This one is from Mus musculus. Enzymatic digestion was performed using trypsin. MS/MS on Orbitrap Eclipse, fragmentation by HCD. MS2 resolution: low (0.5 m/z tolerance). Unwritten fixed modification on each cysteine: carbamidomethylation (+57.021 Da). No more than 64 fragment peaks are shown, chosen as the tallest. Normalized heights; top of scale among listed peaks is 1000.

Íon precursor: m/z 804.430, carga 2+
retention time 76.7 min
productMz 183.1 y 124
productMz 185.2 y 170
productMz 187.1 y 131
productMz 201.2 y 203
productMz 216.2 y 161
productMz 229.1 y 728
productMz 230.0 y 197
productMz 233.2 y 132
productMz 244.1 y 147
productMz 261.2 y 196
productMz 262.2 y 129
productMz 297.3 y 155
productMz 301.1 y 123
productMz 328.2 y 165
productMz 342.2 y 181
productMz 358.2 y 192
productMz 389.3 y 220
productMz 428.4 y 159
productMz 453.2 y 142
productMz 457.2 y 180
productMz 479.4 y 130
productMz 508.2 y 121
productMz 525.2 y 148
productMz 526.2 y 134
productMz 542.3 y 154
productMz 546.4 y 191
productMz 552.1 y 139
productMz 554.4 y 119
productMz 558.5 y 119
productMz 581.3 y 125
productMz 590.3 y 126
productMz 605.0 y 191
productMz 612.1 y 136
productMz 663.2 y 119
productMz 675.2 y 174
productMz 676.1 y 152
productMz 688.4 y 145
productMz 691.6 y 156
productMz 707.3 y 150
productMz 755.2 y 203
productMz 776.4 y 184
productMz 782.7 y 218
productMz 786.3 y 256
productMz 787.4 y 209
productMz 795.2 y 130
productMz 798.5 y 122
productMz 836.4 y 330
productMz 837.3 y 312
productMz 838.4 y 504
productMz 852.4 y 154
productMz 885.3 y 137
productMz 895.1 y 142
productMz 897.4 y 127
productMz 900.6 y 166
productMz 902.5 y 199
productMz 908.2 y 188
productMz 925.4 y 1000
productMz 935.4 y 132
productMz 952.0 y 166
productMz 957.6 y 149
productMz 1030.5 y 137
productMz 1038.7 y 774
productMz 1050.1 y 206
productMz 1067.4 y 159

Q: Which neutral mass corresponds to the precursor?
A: Applying (m/z − 1.00728) × 2 yields 1606.845 Da.

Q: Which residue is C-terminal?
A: Lysine (K)

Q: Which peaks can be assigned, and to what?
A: 546.4 = y(5), 675.2 = y(6), 838.4 = y(7), 925.4 = y(8), 1038.7 = y(9), 229.1 = b(2), 328.2 = b(3), 457.2 = b(4), 201.2 = a(2), 542.3 = a(5)

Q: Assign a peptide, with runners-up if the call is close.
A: VEVELLSYETQGLK (99%)

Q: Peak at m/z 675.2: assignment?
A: That peak, m/z 675.2, is y(6): the last 6 residues (ETQGLK), charge 1+.

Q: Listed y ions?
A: y5, y6, y7, y8 and y9.

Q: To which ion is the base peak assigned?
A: The signal at m/z 925.4 corresponds to y(8), namely the last 8 residues (SYETQGLK), charge 1+.

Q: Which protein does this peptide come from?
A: Dystonin (Dst, Q91ZU6), residues 5560 to 5573.